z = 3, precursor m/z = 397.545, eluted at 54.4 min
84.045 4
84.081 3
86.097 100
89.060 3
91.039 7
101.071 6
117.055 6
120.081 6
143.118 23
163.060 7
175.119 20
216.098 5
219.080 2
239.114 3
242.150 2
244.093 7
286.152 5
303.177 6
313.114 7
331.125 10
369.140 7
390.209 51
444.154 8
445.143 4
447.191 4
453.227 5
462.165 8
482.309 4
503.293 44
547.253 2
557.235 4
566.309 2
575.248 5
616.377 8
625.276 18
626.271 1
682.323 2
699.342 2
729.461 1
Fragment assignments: 175.119 (y_1 +R) | 303.177 (y_2 +Q) | 390.209 (y_3 +S) | 503.293 (y_4 +L) | 616.377 (y_5 +L) | 729.461 (y_6 +L) | 244.093 (b_2 +QD) | 331.125 (b_3 +S) | 462.165 (b_4 +M) | 575.248 (b_5 +L) | 286.152 (y_2-NH3) | 313.114 (b_3-H2O) | 444.154 (b_4-H2O) | 445.143 (b_4-NH3) | 557.235 (b_5-H2O) | 101.071 (a_1) | 216.098 (a_2) | 547.253 (a_5) | 219.080 (internal SM) | 447.191 (internal DSML) | 84.045 (immonium Q-NH3) | 86.097 (immonium L/I)
Candidate: QDSMLLLSQR
Certainty: almost certain
Competing matches: none in contention
PTMs: none; Elemental formula: C49H87N15O17S; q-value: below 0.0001; From protein: Nuclear receptor corepressor 1 (Ncor1, Q60974); Measured neutral mass: 1189.613 Da

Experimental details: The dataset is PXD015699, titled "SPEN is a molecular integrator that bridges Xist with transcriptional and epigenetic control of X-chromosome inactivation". In terms of species, the sample is from Mus musculus. Recorded for this sample: material: nuclear extract; extract: GFP-trap immunoprecipitate. Peptides were produced with trypsin as the protease. These are HCD spectra acquired on Q Exactive HF-X.